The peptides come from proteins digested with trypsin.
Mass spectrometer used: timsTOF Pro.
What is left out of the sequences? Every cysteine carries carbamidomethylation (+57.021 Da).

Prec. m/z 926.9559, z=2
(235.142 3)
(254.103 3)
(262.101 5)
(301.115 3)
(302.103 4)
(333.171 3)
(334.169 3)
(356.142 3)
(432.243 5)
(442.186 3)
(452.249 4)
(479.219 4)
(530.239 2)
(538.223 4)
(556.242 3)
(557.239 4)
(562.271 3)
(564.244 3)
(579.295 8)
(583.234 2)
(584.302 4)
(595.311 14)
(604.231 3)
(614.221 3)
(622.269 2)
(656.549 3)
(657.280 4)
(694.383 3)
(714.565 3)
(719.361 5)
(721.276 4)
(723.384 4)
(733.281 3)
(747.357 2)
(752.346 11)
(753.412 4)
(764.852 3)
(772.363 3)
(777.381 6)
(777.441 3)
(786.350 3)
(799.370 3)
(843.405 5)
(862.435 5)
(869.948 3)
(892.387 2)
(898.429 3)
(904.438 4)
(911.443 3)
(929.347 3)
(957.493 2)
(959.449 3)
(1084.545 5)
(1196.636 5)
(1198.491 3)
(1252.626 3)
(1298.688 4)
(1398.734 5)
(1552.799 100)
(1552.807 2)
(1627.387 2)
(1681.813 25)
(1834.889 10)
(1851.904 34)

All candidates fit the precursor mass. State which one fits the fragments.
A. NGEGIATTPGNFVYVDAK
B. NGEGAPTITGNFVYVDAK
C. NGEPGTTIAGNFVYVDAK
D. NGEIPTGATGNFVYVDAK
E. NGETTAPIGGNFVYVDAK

C, namely NGEPGTTIAGNFVYVDAK.

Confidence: 99%
Peak labels:
301.12  b3
333.17  y3
432.24  y4
538.22  b6-H2O
556.24  b6
595.31  y5
657.28  b7
694.38  y6
719.36  y14-H2O++
752.35  b8-H2O
869.95  y17++
898.43  b10
1196.64  y11
1398.73  y13
1552.80  y15
1681.81  y16